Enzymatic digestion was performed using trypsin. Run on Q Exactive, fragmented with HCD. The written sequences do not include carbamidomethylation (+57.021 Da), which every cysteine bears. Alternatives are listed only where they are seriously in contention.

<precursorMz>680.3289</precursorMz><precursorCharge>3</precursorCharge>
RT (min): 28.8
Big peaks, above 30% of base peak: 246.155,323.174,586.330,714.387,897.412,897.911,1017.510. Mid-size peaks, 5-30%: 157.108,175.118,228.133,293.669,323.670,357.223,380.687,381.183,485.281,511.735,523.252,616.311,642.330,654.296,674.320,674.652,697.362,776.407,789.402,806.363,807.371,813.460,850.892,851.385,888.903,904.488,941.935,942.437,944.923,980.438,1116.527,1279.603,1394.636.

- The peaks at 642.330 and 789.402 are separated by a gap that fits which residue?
  The gap is 147.072, which matches phenylalanine (F), residue mass 147.068.

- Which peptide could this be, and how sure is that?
    RPPGYAFIDFDDQRDAR: confident, 99%

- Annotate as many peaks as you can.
  157.108 (y1-H2O), 175.118 (y1), 246.155 (y2), 323.174 (y5(2+)), 380.687 (y6(2+)), 511.735 (y8(2+)), 523.252 (FIDF internal), 642.330 (b6), 674.320 (p-H2O(3+)), 674.652 (p-NH3(3+)), 789.402 (b7), 807.371 (y13-H2O(2+)), 888.903 (b15-NH3(2+)), 897.412 (b15(2+)), 897.911 (b15(2+) M+1), 941.935 (y16(2+)), 942.437 (y16(2+) M+1), 1017.510 (b9), 1279.603 (b11), 1394.636 (b12)

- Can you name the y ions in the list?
  y1, y2, y5, y6, y8 and y16.